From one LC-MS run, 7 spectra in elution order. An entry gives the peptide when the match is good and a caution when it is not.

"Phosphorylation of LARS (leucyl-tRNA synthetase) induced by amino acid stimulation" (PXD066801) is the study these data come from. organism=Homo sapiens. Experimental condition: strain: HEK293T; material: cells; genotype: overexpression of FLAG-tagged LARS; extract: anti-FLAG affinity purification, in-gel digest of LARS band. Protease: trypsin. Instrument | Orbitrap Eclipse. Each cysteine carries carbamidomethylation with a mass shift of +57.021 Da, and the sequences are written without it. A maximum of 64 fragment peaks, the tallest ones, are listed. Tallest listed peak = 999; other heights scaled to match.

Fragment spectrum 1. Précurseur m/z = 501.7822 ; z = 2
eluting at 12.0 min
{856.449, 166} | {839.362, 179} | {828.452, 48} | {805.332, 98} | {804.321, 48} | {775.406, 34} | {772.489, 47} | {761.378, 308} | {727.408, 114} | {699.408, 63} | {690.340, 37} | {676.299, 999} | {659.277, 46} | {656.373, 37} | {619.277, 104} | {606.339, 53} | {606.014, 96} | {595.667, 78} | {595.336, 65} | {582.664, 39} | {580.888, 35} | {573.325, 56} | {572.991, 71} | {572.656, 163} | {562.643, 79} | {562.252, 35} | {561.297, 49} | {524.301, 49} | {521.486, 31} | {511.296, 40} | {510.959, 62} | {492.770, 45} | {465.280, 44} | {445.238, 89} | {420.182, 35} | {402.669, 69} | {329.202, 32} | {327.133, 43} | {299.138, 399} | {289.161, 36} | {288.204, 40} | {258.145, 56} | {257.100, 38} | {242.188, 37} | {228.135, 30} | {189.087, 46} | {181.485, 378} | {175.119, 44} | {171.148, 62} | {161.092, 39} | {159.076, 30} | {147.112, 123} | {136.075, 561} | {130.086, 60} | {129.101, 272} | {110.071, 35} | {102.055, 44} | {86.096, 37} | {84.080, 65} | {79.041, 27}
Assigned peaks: 84.080 [immonium K-NH3], 86.096 [immonium L/I], 102.055 [immonium E], 175.119 [y1], 242.188 [b2], 492.770 [precursor-H2O++], 562.252 [y4], 690.340 [y5], 699.408 [b6], 761.378 [y6], 828.452 [b7], 856.449 [y7-H2O]
Interpretation: KLAKEEER (probable, 85%); or LKAEGSEIR (outside chance, 10%)
Modified residues: none
Cleavages seen: 5 of 7
From protein: Lysine-specific demethylase 5A (KDM5A, P29375)
Species: Homo sapiens

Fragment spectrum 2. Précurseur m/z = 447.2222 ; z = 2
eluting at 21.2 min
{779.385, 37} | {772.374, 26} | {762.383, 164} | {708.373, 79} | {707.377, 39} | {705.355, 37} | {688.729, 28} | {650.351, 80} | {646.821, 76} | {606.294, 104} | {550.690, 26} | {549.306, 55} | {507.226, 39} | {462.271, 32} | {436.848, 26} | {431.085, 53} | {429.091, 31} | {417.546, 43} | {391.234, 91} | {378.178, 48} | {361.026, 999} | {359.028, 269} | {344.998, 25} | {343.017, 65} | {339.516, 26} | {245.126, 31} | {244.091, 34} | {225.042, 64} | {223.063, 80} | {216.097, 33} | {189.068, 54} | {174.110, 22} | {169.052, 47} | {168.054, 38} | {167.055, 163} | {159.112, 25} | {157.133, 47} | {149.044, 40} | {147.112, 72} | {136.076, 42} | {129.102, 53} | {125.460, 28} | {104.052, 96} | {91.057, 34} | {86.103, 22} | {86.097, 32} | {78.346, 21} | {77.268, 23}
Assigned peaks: 129.102 [y1-H2O], 147.112 [y1], 216.097 [a2], 244.091 [b2], 391.234 [y3], 462.271 [y4], 549.306 [y5], 650.351 [y6], 779.385 [y7]
Interpretation: NETSAPFK (probable, 90%)
Modified residues: none
Cleavages seen: 6 of 7
From protein: Bifunctional glutamate/proline--tRNA ligase (EPRS1, P07814)
Species: Homo sapiens
Another precursor seems to contribute: MGVVECAK/2 at m/z 447.21, with 189.068 [b2], 378.178 [y3], 507.226 [y4], 606.294 [y5], 705.355 [y6], 762.383 [y7]

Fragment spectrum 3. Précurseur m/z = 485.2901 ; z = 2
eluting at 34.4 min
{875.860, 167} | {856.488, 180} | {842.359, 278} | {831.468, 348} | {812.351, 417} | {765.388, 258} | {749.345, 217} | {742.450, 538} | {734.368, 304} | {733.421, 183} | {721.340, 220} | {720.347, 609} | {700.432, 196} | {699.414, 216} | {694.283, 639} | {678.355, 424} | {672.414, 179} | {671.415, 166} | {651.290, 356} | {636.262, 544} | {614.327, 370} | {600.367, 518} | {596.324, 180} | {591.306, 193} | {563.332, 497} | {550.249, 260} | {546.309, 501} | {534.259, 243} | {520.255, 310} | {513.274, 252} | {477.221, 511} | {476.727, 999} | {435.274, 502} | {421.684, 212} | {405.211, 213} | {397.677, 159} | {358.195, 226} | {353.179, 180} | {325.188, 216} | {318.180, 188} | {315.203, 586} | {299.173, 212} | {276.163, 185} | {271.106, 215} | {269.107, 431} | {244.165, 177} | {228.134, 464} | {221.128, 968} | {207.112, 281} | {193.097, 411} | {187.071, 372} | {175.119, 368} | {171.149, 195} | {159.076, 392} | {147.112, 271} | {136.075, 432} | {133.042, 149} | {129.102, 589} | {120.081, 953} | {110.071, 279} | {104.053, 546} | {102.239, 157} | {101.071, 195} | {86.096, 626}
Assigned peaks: 86.096 [immonium L/I], 129.102 [y1-H2O], 147.112 [y1], 228.134 [b2], 299.173 [b3], 315.203 [y3], 353.179 [b4-NH3], 600.367 [y6], 671.415 [y7], 742.450 [y8], 856.488 [y9]
Interpretation: LNAALATPAK (secure, 99%)
Modified residues: none
Cleavages seen: 6 of 9
From protein: Midasin (MDN1, Q9NU22)
Species: Homo sapiens

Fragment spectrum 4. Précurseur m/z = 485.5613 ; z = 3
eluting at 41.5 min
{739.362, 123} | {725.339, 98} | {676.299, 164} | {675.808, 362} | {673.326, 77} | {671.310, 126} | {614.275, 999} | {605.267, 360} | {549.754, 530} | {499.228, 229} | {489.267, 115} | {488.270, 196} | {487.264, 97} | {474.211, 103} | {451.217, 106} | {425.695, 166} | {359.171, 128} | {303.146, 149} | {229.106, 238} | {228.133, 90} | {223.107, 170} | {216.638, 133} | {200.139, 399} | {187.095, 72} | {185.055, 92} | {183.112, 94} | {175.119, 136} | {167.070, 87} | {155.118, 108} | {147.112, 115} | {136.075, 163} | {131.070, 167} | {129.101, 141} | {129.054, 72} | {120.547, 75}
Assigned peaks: 175.119 [y1], 200.139 [a2], 216.638 [y3++], 228.133 [b2], 425.695 [y6++], 499.228 [y7++], 549.754 [y8++], 605.267 [y9-H2O++], 614.275 [y9++], 673.326 [y5-NH3]
Interpretation: NLETFCEETRR (secure, 99%)
Modified residues: only the fixed ones
Cleavages seen: 6 of 10
From protein: Leucine--tRNA ligase, cytoplasmic (LARS1, Q9P2J5)
Species: Homo sapiens

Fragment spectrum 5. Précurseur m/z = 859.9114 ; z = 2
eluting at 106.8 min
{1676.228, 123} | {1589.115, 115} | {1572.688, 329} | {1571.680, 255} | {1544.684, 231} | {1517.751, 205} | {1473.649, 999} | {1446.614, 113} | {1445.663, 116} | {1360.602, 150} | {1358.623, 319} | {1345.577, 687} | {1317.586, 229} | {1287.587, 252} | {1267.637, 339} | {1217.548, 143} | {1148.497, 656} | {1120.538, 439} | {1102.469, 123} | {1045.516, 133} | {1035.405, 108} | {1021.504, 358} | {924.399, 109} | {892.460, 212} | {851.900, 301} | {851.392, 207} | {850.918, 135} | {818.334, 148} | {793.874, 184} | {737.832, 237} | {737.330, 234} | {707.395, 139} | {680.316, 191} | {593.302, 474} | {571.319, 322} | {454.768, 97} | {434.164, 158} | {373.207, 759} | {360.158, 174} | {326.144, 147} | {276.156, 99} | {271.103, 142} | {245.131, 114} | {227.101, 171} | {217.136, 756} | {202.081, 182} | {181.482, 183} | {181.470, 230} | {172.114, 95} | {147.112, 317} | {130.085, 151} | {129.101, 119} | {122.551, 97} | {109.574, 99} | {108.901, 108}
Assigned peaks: 129.101 [y1-H2O], 130.085 [y1-NH3], 147.112 [y1], 202.081 [b2], 276.156 [y2], 373.207 [y3], 680.316 [y6-H2O], 793.874 [y14-H2O++], 850.918 [precursor-H2O++], 851.392 [precursor-NH3++], 851.900 [precursor-NH3++ isotope], 892.460 [b8], 1021.504 [b9], 1517.751 [y13], 1572.688 [b14]
Interpretation: NSLQYSAKEHGMPEK (probable, 90%)
Modified residues: none
Cleavages seen: 6 of 14
From protein: PHD finger protein 20-like protein 1 (PHF20L1, A8MW92)
Species: Homo sapiens

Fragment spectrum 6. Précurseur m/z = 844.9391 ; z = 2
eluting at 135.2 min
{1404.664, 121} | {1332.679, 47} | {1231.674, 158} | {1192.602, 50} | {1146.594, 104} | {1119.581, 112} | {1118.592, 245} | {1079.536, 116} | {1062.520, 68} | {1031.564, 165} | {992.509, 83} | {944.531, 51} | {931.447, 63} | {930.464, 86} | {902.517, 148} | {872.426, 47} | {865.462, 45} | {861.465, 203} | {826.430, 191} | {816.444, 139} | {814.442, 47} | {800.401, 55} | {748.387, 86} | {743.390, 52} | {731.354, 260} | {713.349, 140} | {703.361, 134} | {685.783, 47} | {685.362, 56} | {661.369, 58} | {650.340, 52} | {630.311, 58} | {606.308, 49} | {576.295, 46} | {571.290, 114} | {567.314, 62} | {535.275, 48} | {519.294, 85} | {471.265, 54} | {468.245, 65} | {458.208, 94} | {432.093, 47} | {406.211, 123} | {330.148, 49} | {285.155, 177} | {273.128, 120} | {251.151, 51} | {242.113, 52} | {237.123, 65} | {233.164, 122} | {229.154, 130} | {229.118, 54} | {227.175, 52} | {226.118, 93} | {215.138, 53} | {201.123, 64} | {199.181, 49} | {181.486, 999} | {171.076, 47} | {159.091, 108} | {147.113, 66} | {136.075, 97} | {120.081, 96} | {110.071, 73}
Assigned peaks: 147.113 [y1], 273.128 [b2], 285.155 [int VGQ], 330.148 [b3], 406.211 [y3], 458.208 [b4], 519.294 [y4], 571.290 [b5], 661.369 [y6], 902.517 [y9], 1031.564 [y10], 1118.592 [y11], 1231.674 [y12]
Interpretation: [+42.0106]-MVGQLSEGAIAAIMQK (secure, 99%)
Modified residues: acetylation on the N-terminus
Cleavages seen: 10 of 15
From protein: Replication protein A 70 kDa DNA-binding subunit (RPA1, P27694)
Species: Homo sapiens

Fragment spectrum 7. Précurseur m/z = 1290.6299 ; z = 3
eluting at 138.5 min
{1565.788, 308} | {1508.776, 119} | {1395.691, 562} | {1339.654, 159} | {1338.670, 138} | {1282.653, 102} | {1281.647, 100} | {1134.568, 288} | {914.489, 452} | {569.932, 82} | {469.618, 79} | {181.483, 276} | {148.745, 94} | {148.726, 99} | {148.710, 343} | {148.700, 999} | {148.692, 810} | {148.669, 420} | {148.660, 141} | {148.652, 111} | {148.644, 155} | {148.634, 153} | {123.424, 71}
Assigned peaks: 914.489 [y9], 1134.568 [y11], 1281.647 [y12], 1282.653 [y12 isotope], 1338.670 [y13], 1395.691 [y14], 1508.776 [y15], 1565.788 [y16]
Interpretation: KM[+15.9949]WGWLWTEAGAQSELETALGIGGFGYPAMAAINAR (uncertain, 60%)